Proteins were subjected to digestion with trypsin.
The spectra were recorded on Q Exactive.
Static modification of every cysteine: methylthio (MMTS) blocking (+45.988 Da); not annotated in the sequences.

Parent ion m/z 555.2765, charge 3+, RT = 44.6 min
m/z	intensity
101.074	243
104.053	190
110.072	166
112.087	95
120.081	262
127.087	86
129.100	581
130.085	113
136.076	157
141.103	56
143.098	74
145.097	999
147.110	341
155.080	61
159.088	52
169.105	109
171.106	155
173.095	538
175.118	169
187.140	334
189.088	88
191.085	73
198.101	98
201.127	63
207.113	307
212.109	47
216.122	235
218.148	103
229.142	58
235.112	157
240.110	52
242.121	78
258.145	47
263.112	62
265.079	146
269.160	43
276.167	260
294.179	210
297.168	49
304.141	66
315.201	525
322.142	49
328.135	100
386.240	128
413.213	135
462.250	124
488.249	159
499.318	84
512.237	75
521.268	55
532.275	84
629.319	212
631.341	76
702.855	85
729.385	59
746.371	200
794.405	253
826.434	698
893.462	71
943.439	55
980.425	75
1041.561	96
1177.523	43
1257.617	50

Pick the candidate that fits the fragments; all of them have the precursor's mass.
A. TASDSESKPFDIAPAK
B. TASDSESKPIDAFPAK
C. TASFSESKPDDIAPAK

The answer is C.

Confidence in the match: 99%
Peak assignments:
ion	m/z
Imm-F	120.081
y1-17	130.085
a2	145.097
y1	147.110
b2-18	155.080
b2	173.095
y2-17	201.127
y2	218.148
y3	315.201
int(SFS)	322.142
y4	386.240
y5	499.318
int(PDDIA)	512.237
y12(2+)	629.319
y13(2+)	702.855
y7	729.385
y14(2+)	746.371
y8	826.434
y10	1041.561
y12	1257.617